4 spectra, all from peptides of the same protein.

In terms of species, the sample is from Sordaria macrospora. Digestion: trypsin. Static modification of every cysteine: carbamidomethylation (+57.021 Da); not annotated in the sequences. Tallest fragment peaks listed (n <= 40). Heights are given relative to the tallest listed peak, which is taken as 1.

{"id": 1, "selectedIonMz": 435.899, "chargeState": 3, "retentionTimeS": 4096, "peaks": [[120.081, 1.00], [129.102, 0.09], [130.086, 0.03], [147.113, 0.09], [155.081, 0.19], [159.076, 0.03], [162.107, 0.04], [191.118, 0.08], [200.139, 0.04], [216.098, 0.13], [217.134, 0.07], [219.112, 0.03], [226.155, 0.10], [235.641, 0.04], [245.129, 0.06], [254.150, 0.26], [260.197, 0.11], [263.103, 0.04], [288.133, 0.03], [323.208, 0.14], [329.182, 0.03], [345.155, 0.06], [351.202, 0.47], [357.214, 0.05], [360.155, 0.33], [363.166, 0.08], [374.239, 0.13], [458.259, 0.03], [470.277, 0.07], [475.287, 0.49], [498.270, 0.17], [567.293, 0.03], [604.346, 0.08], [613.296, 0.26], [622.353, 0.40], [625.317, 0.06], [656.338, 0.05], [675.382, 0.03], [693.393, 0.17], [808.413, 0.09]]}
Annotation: {"147.113": "y1+ +K", "260.197": "y2+ +L", "374.239": "y3+ +N", "475.287": "y4+ +T", "622.353": "y5+ +F", "693.393": "y6+ +A", "808.413": "y7+ +D", "155.081": "b2+ +PG", "254.150": "b3+ +V", "351.202": "b4+ +P", "498.270": "b5+ +F", "613.296": "b6+ +D", "129.102": "y1-H2O+", "130.086": "y1-NH3+", "357.214": "y3-NH3+", "458.259": "y4-NH3+", "604.346": "y5-H2O+", "675.382": "y6-H2O+", "226.155": "a3+", "323.208": "a4+", "470.277": "a5+", "191.118": "internal-AF-CO", "216.098": "internal-TN", "217.134": "internal-PF-CO", "219.112": "internal-AF", "245.129": "internal-PF", "263.103": "internal-FD", "329.182": "internal-TNL", "345.155": "internal-FTN-H2O", "360.155": "internal-PFD", "363.166": "internal-FTN", "120.081": "immonium F"}
Best hit: PGVPFDAFTNLK
How sure: 99%

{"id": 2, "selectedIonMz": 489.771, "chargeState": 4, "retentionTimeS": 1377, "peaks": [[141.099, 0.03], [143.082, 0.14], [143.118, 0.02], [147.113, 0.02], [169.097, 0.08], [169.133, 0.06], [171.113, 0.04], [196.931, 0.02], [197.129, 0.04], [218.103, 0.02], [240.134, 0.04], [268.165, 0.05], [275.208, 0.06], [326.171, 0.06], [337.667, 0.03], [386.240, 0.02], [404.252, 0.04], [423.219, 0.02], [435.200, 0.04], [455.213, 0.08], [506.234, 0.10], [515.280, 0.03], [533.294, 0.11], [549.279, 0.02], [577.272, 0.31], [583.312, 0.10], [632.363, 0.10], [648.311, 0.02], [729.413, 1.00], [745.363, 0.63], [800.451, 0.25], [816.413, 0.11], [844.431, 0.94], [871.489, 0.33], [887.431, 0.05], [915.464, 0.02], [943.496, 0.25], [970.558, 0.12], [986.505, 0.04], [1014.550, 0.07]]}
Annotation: {"147.113": "y1+ +K", "275.208": "y2+ +K", "404.252": "y3+ +E", "533.294": "y4+ +E", "632.363": "y5+ +V", "729.413": "y6+ +P", "800.451": "y7+ +A", "871.489": "y8+ +A", "970.558": "y9+ +V", "143.082": "b2+ +AA", "240.134": "b3+ +P", "577.272": "b6+ +AEH", "648.311": "b7+ +A", "887.431": "b10+ +APA", "986.505": "b11+ +V", "386.240": "y3-H2O+", "515.280": "y4-H2O+", "549.279": "a6+", "143.118": "internal-AV-CO", "169.097": "internal-AP", "169.133": "internal-PV-CO", "171.113": "internal-AV", "197.129": "internal-PV", "268.165": "internal-PAV", "326.171": "internal-PVE", "435.200": "internal-PAEH", "455.213": "internal-PVEE", "506.234": "internal-PAEHA", "583.312": "internal-PVEEK"}
Best hit: AAPAEHAAPAVVAAPVEEKK
How sure: 99%

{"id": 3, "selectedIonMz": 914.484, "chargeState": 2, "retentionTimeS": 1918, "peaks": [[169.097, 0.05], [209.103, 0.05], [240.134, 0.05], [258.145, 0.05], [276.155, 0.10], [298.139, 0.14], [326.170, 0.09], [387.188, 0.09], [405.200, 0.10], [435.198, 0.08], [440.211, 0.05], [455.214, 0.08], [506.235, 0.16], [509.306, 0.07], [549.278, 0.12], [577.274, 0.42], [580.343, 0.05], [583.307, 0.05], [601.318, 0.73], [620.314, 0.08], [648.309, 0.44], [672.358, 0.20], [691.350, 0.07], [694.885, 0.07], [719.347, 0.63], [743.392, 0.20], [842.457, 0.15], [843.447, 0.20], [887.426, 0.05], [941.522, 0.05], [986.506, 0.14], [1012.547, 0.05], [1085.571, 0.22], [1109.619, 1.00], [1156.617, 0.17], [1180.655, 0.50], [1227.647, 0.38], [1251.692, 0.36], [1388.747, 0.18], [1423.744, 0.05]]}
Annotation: {"276.155": "y2+ +EK", "405.200": "y3+ +E", "601.318": "y5+ +PV", "672.358": "y6+ +A", "743.392": "y7+ +A", "842.457": "y8+ +V", "941.522": "y9+ +V", "1109.619": "y11+ +PA", "1180.655": "y12+ +A", "1251.692": "y13+ +A", "1388.747": "y14+ +H", "694.885": "y14++", "843.447": "y17++ +PAE", "240.134": "b3+ +AAP", "440.211": "b5+ +AE", "577.274": "b6+ +H", "648.309": "b7+ +A", "719.347": "b8+ +A", "887.426": "b10+ +PA", "986.506": "b11+ +V", "1085.571": "b12+ +V", "1156.617": "b13+ +A", "1227.647": "b14+ +A", "258.145": "y2-H2O+", "387.188": "y3-H2O+", "583.307": "y5-H2O+", "549.278": "a6+", "620.314": "a7+", "691.350": "a8+", "169.097": "internal-AP", "209.103": "internal-HA", "298.139": "internal-PAE", "326.170": "internal-PVE", "435.198": "internal-PAEH", "455.214": "internal-PVEE", "506.235": "internal-PAEHA", "509.306": "internal-PAVVAA"}
Best hit: AAPAEHAAPAVVAAPVEEK
How sure: 99%

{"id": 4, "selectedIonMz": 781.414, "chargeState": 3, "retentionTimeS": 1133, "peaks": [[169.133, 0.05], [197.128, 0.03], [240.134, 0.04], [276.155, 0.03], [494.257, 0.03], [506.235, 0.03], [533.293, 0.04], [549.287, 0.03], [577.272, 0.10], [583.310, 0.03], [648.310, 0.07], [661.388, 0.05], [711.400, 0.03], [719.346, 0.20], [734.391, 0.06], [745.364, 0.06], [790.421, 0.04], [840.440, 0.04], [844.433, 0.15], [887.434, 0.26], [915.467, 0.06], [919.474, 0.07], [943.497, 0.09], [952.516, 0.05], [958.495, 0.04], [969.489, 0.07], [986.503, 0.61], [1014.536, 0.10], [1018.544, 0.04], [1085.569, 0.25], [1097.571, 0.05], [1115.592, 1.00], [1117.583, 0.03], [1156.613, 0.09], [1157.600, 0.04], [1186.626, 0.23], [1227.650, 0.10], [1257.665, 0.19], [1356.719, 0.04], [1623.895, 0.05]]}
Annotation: {"276.155": "y2+ +EK", "533.293": "y4+ +KE", "661.388": "y5+ +K", "919.474": "y7+ +EE", "1018.544": "y8+ +V", "1115.592": "y9+ +P", "1186.626": "y10+ +A", "1257.665": "y11+ +A", "1623.895": "y15+", "240.134": "b3+ +AAP", "577.272": "b6+ +AEH", "648.310": "b7+ +A", "719.346": "b8+ +A", "887.434": "b10+ +PA", "986.503": "b11+ +V", "1085.569": "b12+ +V", "1156.613": "b13+ +A", "1227.650": "b14+ +A", "943.497": "y18-NH3++", "169.133": "internal-PV-CO", "197.128": "internal-PV", "506.235": "internal-PAEHA", "583.310": "internal-PVEEK", "711.400": "internal-PVEEKK"}
Best hit: AAPAEHAAPAVVAAPVEEKKEEK
How sure: 99%

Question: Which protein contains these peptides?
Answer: Uncharacterized protein (SMACR_03483, A0A8S8ZQJ9).

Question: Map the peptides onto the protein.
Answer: PGVPFDAFTNLK (2-13), AAPAEHAAPAVVAAPVEEK (134-152), AAPAEHAAPAVVAAPVEEKK (134-153), AAPAEHAAPAVVAAPVEEKKEEK (134-156).

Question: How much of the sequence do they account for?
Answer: Coverage 9% (35/385 residues).